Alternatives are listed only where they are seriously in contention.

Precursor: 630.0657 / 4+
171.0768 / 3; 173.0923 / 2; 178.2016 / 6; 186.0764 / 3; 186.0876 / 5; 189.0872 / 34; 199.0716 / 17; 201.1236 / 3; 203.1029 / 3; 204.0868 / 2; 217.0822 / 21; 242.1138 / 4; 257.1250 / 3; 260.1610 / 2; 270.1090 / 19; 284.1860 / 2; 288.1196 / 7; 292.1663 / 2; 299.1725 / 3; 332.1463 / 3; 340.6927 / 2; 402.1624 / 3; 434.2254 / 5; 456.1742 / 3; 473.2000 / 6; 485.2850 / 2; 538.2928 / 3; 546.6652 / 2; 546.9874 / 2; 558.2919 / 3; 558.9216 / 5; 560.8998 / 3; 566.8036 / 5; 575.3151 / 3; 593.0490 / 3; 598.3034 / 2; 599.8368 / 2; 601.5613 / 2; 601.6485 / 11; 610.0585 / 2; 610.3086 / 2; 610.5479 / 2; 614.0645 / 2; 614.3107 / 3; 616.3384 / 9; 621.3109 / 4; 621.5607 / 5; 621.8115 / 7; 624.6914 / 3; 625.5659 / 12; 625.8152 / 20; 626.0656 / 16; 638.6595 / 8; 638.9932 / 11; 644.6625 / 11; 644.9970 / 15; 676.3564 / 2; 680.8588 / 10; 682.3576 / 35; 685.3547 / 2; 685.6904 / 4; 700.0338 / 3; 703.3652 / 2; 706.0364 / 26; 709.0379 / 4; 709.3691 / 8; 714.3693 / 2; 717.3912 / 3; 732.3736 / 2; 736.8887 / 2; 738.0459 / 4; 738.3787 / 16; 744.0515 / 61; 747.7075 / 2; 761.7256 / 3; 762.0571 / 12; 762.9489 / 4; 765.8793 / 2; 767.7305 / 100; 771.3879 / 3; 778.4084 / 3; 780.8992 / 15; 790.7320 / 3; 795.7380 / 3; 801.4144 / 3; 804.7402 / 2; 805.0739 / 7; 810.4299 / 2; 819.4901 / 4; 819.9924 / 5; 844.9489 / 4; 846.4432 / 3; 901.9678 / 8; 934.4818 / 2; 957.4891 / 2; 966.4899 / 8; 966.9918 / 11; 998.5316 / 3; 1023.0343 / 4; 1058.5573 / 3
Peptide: DTANALENKAEEVGEREVKKESA
Conf.: 0.99
Alternatives: none found
Modifications: none | Chemical formula: C103H173N31O42 | Calculated mass: 2516.2354 Da | Precursor mass error: -0.7 ppm | Explained intensity: 70% | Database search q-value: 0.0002 | Source protein: Uncharacterized protein (LOC112287449, A9RWJ6) | Protein positions: 155-177 | Measured neutral mass: 2516.234 Da | Stretches of unproven order: A10-E11, E15-K19, E21-A23
Assignments: 434.2254 (y4); 538.2928 (y9(2+)); 566.8036 (y10(2+)); 616.3384 (y11(2+)); 680.8588 (y12(2+)); 780.8992 (y14(2+)); 844.9489 (y15(2+)); 901.9678 (y16(2+)); 601.6485 (y16(3+)); 966.4899 (y17(2+)); 644.6625 (y17(3+)); 1023.0343 (y18(2+)); 682.3576 (y18(3+)); 1058.5573 (y19(2+)); 706.0364 (y19(3+)); 744.0515 (y20(3+)); 767.7305 (y21(3+)); 801.4144 (y22(3+)); 217.0822 (b2); 288.1196 (b3); 402.1624 (b4); 473.2000 (b5); 738.0459 (b20(3+)); 558.2919 (y10-NH3(2+)); 957.4891 (y17-H2O(2+)); 199.0716 (b2-H2O); 270.1090 (b3-H2O); 456.1742 (b5-NH3); 189.0872 (a2); 625.5659 (precursor-H2O(4+)); 625.8152 (precursor-NH3(4+)); 173.0923 (int. TA); 186.0876 (int. AN); 257.1250 (int. ANA); 299.1725 (int. NAL); 626.0656 (precursor-NH3(4+)+i); 644.9970 (y17(3+)+i); 966.9918 (y17(2+)+i)

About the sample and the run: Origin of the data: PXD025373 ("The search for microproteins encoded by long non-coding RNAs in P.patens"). The sample was taken from Physcomitrium patens. Peptidomic mass spectrometry of the moss Physcomitrella patens was used to validate translation of small open reading frames predicted in long non-coding RNAs. Conditions of this sample: material: gametophore; extract: endogenous peptides. The spectra come from peptides that were not subjected to protease digestion. Run on Q Exactive HF, fragmented with HCD.